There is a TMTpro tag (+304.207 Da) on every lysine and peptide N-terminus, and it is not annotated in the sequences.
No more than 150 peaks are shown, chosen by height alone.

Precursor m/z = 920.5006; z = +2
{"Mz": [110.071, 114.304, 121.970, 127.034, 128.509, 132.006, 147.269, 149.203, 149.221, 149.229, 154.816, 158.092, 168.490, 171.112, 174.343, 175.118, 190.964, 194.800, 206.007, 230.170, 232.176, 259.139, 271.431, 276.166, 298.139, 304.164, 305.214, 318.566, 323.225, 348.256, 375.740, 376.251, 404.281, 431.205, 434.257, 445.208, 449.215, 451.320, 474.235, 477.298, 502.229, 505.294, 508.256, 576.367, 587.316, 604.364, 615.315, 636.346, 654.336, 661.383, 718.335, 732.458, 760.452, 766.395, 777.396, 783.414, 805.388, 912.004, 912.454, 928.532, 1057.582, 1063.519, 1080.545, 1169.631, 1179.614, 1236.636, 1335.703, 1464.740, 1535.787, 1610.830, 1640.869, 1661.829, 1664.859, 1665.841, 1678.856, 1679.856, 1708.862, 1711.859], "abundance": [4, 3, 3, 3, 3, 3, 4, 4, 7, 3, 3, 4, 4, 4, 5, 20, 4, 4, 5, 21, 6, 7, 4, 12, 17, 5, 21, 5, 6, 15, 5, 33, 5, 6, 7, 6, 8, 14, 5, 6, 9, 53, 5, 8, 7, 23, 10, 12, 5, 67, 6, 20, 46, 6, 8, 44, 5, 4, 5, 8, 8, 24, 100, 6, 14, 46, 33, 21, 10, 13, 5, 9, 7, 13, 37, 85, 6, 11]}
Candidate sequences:
1) AEVGVPAEFGIW(kyn)TR [good]
Calculated mass: 1838.9851 Da
From protein: Filamin-A (Flna, Q8BTM8)
Species: Mus musculus
Residues the ladder does not order: P6-A7, G10-W12
Identified fragments:
* 158.092 = y1-NH3
* 171.112 = internal GI
* 175.118 = y1
* 259.139 = y2-NH3
* 276.166 = y2
* 298.139 = internal PAE
* 304.164 = internal IW(kyn)
* 305.214 = whole tag
* 348.256 = a1
* 376.251 = b1
* 445.208 = internal PAEF
* 449.215 = y3-NH3
* 477.298 = a2
* 502.229 = internal PAEFG
* 505.294 = b2
* 508.256 = internal FGIW(kyn)
* 576.367 = a3
* 604.364 = b3
* 615.315 = internal PAEFGI
* 636.346 = y5
* 661.383 = b4
* 732.458 = a5
* 760.452 = b5
* 783.414 = y6
* 912.454 = y7
* 1057.582 = b8
* 1063.519 = y9-NH3
* 1080.545 = y9
* 1179.614 = y10
* 1236.636 = y11
* 1335.703 = y12
* 1464.740 = y13

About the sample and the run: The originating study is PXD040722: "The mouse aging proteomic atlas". The sample derives from Mus musculus. The sample: strain: C57BL/6J; genotype: wild type; mixed in run: ages 6, 15, 24 and 30 months. The protease used was trypsin. Acquisition was done on Orbitrap Fusion Lumos.